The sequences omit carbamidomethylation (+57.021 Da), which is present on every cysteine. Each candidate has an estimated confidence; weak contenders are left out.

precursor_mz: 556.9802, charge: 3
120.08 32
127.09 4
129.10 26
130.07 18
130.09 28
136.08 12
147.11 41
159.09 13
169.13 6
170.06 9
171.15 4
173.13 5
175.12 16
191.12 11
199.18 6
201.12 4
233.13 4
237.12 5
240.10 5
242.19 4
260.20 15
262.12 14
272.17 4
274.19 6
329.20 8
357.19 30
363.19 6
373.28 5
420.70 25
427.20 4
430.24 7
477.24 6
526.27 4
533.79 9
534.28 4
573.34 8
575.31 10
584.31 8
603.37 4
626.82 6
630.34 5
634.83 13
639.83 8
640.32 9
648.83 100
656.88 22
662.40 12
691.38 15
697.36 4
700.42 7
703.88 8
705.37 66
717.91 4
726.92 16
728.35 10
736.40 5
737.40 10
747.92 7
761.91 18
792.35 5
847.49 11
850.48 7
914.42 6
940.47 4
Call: RAEPRDDLITELLK 99%
Modifications: none | Molecular formula: C72H125N21O24 | Mass error: -1.1 ppm | Intensity explained: 55% | Source protein: Camphor 5-monooxygenase (P450cam) (FRAAL3826, Q0RJ44) | Order not fixed by the main ion series: R1-E3, P4-D6
Peak labels: y(1)-H2O (129.10); y(1)-NH3 (130.09); y(1) (147.11); y(2)-H2O (242.19); y(2) (260.20); a(3) (329.20); b(3) (357.19); b(6)++ (363.19); y(3) (373.28); b(7)++ (420.70); b(8)++ (477.24); b(9)++ (533.79); b(10)-H2O++ (575.31); b(10)++ (584.31); y(5) (603.37); b(11)-H2O++ (639.83); b(11)-NH3++ (640.32); b(11)++ (648.83); y(11)++ (656.88); b(12)++ (705.37); b(13)++ (761.91)

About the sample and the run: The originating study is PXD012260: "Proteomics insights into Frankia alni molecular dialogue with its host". The analysed material came from Frankia alni ACN14a. Experimental condition: strain: ACN14a. Digestion protease: trypsin. Spectra were acquired on Q Exactive.